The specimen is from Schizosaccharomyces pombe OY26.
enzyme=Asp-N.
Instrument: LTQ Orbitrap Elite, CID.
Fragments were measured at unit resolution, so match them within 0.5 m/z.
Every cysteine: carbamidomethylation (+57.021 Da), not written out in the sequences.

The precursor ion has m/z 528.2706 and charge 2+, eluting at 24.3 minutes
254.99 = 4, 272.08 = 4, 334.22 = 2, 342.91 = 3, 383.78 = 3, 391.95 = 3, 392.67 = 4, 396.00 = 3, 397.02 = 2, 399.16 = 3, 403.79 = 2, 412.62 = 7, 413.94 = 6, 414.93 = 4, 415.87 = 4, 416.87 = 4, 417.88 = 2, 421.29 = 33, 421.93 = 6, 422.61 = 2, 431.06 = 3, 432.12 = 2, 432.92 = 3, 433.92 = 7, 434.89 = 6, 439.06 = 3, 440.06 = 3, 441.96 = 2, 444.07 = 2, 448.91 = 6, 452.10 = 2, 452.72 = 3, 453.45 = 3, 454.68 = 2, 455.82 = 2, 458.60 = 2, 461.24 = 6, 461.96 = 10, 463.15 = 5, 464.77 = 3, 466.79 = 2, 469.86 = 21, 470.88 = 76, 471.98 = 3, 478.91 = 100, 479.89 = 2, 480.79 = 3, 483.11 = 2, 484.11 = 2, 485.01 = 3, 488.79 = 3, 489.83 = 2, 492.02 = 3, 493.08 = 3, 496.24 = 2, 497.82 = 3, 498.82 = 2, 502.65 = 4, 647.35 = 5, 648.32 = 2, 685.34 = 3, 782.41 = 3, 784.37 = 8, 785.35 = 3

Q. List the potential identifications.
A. DRHSQTGRV
How sure: very strong, 99%

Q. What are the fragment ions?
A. 254.99 b2-NH3; 272.08 b2; 461.96 y8-H2O++; 469.86 b8++; 470.88 y8++; 496.24 b4; 647.35 y6; 648.32 y6 isotope; 782.41 b7; 784.37 y7; 785.35 y7 isotope